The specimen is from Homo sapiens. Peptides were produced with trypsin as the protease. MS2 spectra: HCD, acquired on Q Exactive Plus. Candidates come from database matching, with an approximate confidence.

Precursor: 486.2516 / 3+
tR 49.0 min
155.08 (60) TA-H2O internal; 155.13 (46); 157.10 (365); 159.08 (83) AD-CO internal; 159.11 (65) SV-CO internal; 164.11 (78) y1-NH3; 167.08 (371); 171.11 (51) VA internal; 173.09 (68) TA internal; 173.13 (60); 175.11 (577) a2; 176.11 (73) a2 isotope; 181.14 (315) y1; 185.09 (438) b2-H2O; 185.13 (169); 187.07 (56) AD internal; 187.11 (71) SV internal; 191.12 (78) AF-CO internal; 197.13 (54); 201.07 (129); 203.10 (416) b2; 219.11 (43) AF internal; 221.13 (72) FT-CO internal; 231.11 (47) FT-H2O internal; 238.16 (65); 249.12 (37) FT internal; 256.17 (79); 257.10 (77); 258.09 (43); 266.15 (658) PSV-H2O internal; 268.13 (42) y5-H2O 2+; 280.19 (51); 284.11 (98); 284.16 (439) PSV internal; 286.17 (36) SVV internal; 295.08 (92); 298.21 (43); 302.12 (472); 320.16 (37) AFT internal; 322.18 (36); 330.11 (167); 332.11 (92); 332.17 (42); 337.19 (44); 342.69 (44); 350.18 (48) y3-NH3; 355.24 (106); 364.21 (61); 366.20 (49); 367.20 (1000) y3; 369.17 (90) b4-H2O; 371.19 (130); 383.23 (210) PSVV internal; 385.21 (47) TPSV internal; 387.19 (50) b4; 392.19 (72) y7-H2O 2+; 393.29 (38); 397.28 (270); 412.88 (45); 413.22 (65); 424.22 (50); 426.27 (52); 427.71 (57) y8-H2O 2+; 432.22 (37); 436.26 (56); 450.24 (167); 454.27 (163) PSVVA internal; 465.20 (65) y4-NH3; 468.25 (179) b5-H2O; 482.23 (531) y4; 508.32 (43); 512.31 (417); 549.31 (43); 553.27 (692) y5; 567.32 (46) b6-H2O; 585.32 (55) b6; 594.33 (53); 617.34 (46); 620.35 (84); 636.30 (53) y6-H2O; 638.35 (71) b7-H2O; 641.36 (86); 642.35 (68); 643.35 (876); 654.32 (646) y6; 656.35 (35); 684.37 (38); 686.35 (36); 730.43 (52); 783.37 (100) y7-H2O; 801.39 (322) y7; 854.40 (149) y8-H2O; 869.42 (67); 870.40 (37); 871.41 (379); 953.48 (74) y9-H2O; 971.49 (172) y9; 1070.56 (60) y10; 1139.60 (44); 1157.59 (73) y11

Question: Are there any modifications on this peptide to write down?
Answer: Yes, specifically a heavy SILAC label on R14.

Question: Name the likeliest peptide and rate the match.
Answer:
1. TTPSVVAFTADGER(+6) (confidence 99%)

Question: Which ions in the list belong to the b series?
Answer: b2, b4 and b6.